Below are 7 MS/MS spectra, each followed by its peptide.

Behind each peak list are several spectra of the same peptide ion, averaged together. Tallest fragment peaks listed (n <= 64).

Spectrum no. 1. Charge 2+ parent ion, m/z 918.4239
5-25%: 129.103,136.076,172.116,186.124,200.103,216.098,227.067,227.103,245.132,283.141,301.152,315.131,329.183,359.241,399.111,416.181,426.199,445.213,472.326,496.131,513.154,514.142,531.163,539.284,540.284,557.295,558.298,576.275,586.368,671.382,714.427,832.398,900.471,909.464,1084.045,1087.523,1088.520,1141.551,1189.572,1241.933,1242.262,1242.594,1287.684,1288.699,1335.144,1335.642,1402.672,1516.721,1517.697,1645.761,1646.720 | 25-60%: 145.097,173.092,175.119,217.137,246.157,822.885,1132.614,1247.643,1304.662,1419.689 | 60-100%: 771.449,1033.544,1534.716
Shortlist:
1. TAQ(+0.98)DN(+0.98)GDVDFGQNLIAR, probability 0.99
Modifications: deamidation on Q3 and deamidation on N5
Cleavages seen: 14 of 16
Protein's organism: Escherichia coli
Order not fixed by the main ion series: T1-A2, D9-F10
Labelled peaks:
a(2): 145.10
b(2): 173.09
y(1): 175.12
y(2): 246.16
y(3): 359.24
y(4): 472.33
y(10)-17^2+: 558.30
y(5): 586.37
y(6): 714.43
y(7): 771.45
y(9): 1033.54
y(10): 1132.61
y(11): 1247.64
y(12): 1304.66
y(13)-17: 1402.67
y(13): 1419.69
y(14)-17: 1517.70
y(14): 1534.72
y(15)-18: 1645.76
y(15)-17: 1646.72

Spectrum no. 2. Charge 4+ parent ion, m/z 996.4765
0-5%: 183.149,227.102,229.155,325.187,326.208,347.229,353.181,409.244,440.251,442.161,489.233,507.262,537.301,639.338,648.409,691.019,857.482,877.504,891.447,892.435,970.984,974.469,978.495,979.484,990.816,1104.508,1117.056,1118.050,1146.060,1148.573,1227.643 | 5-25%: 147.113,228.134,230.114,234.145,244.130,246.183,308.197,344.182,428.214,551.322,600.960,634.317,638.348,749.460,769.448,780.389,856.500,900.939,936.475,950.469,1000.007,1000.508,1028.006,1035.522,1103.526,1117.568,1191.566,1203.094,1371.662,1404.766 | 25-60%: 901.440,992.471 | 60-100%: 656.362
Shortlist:
1. TRVTLLGDYAHTHGYDVVAYGN(+0.98)TGTQAQPDNDGFLSK, probability 0.90
Modifications: deamidation on N22
Cleavages seen: 15 of 36
Order not fixed by the main ion series: T1-D8, Y9-H11, T12-D16, G21-N22, T23-Q26, A27-Q28, P29-D30, N31-D32, G33-F34
Labelled peaks:
y(1): 147.11
internal TQ: 230.11
y(2): 234.15
y(3): 347.23
internal PDND: 442.16
y(5): 551.32
b(16)^3+: 600.96
y(7): 780.39
b(8): 856.50
b(16)-17^2+: 892.44
b(16)^2+: 900.94
b(16)^2+ iso1: 901.44
b(17)^2+: 950.47
y(9)-18: 974.47
y(9): 992.47
b(18)^2+: 1000.01
b(18)^2+ iso1: 1000.51
b(19)^2+: 1035.52
b(20)^2+: 1117.06
b(20)^2+ iso1: 1117.57
y(11): 1191.57
b(22)^2+: 1203.09
b(11): 1227.64

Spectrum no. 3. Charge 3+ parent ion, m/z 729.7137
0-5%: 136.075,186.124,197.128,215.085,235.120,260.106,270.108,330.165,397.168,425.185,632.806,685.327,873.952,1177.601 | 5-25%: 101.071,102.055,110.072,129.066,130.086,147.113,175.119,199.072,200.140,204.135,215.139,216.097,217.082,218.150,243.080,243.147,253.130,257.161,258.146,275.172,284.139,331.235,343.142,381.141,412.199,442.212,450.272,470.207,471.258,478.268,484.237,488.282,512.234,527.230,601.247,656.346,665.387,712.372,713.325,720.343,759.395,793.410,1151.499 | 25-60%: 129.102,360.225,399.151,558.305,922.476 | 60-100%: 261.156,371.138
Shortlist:
1. TNKPQTPSRPASEQPPAQPR, probability 0.90
Modifications: none
Cleavages seen: 8 of 19
Protein's organism: Escherichia coli
Order not fixed by the main ion series: T1-N2, K3-P4, Q5-T6, P7-R9, P10-S12, E13-Q14, A17-P19
Labelled peaks:
imm. Q: 101.07
imm. E: 102.06
y(1): 175.12
b(2)-17: 199.07
b(2): 216.10
y(4): 471.26
y(6): 665.39
y(14)^2+: 759.40
y(16)^2+: 873.95
y(8): 922.48
y(11): 1177.60

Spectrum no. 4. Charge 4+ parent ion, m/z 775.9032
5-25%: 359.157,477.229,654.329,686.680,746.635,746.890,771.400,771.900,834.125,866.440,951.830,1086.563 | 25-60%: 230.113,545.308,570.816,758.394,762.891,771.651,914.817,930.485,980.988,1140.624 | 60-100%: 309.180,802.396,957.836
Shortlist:
1. TQENEIKRPIQDLEHEPIKPLDNSEK, probability 0.90
Modifications: none
Cleavages seen: 7 of 25
Protein's organism: Escherichia coli
Order not fixed by the main ion series: T1-Q2, N4-E16, P20-D22, N23-K26
Labelled peaks:
b(2): 230.11
b(3): 359.16
y(4): 477.23
y(10)^2+: 570.82
b(16)^3+: 654.33
b(17)^3+: 686.68
precursor-18^4+: 771.40
precursor-17^4+: 771.65
precursor-17^4+ iso1: 771.90
y(7): 802.40
y(23)^3+: 914.82
y(8): 930.49
y(24)^3+: 957.84
b(16)^2+: 980.99
y(10): 1140.62

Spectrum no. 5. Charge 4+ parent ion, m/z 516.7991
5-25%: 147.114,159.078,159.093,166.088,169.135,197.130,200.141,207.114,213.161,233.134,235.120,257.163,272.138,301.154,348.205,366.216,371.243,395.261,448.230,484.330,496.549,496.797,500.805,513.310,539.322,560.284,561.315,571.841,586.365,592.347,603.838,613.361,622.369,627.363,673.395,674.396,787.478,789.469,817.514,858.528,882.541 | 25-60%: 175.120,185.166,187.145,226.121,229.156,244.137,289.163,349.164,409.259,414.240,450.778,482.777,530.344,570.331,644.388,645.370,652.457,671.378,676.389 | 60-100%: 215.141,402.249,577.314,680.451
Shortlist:
1. TIRIPVHM(+15.99)IETINKLNR, probability 0.99
Modifications: oxidation on M8
Cleavages seen: 13 of 16
Protein's organism: Escherichia coli
Order not fixed by the main ion series: T1-I2, P5-V6, T11-I12
Labelled peaks:
y(1): 175.12
a(2): 187.15
b(2)-18: 197.13
b(2): 215.14
y(4)-17^2+: 257.16
y(2)-17: 272.14
y(2): 289.16
b(3): 371.24
y(3): 402.25
b(7)^2+: 409.26
b(8)^2+: 482.78
b(4): 484.33
precursor-64^4+: 500.81
y(4): 530.34
b(9)^2+: 539.32
b(10)^2+: 603.84
y(5)-17: 627.36
y(5): 644.39
a(6): 652.46
b(6): 680.45
b(7): 817.51
y(7): 858.53

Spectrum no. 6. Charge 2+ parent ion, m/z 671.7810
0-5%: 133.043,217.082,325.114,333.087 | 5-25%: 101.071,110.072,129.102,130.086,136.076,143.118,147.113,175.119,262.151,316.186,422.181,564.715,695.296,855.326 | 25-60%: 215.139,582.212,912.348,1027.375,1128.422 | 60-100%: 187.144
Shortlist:
1. TLTN(+0.98)GC(+57.02)IC(+57.02)C(+57.02)SR, probability 0.99
Modifications: deamidation on N4, carbamidomethylation on C6, carbamidomethylation on C8 and carbamidomethylation on C9
Cleavages seen: 9 of 10
Protein's organism: Escherichia coli
Order not fixed by the main ion series: T1-L2
Labelled peaks:
imm. C(cam): 133.04
y(1): 175.12
a(2): 187.14
b(2): 215.14
internal TN(+0.98): 217.08
y(2): 262.15
b(3): 316.19
internal N(+0.98)GC(+57.02): 333.09
y(3): 422.18
y(9)^2+: 564.72
y(4): 582.21
y(5): 695.30
y(6): 855.33
y(7): 912.35
y(8): 1027.38
y(9): 1128.42

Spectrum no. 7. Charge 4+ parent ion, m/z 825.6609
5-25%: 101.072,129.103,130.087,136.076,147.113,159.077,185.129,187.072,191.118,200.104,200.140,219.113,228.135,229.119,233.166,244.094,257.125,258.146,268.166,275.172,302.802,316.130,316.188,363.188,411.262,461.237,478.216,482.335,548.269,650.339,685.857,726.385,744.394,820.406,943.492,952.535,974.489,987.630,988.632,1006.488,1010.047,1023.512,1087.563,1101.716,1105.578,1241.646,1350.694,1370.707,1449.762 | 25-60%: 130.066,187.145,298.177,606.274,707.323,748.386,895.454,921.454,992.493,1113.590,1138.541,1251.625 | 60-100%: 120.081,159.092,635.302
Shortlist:
1. TLTIWEAQFGDFANGAQVVIDQFISSGEQK, probability 0.99
Modifications: none
Cleavages seen: 15 of 29
Protein's organism: Escherichia coli
Order not fixed by the main ion series: T1-T3, I4-E6, A7-Q8, F9-Q17, G27-E28
Labelled peaks:
imm. Q: 101.07
imm. F: 120.08
y(1)-18: 129.10
y(1)-17: 130.09
y(1): 147.11
internal GE-28: 159.08
imm. W: 159.09
internal GE: 187.07
a(2): 187.15
internal FA-28: 191.12
internal AQ: 200.10
internal QV-28: 200.14
internal FA: 219.11
internal QV: 228.14
internal ID: 229.12
internal DQ: 244.09
internal GAQ: 257.13
y(2)-17: 258.15
y(2): 275.17
b(3)-18: 298.18
internal WE: 316.13
b(3): 316.19
b(4)-18: 411.26
y(4): 461.24
y(5): 548.27
y(6): 635.30
b(6)-18: 726.39
b(6): 744.39
y(7): 748.39
y(8): 895.45
b(8): 943.49
y(9)-17: 1006.49
y(9): 1023.51
y(10): 1138.54
y(11): 1251.63
y(12): 1350.69
y(13): 1449.76

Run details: Species: Escherichia coli. Frag. method: HCD.